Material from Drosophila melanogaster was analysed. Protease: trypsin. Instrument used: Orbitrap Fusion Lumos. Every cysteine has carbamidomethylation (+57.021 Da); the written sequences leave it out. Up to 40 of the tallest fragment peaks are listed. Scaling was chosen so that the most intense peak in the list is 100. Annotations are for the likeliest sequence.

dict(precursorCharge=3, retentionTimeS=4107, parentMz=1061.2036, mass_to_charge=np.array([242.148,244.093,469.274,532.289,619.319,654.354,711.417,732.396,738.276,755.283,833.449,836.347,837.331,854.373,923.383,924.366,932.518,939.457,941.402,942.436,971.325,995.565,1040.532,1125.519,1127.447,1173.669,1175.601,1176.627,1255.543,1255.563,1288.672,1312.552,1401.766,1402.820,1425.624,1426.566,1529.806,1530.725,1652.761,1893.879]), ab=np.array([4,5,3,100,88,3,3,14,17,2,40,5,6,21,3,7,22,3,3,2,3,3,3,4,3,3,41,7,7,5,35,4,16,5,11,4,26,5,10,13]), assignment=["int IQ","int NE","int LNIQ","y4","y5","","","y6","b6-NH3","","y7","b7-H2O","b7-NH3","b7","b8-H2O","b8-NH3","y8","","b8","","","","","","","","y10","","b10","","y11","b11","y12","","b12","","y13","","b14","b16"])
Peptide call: QYGYNEVSWQGLNIQILNEVTISPPYR
Confidence: 0.99
Theoretical neutral mass: 3180.5880 Da | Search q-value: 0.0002 | Protein: LSM12 homolog A (Lsm12a, Q9VYR0) | Taxon: Drosophila melanogaster | Residues whose order the peaks leave open: Q1-V7, W9-Q10, N13-I14, N18-E19, P24-R27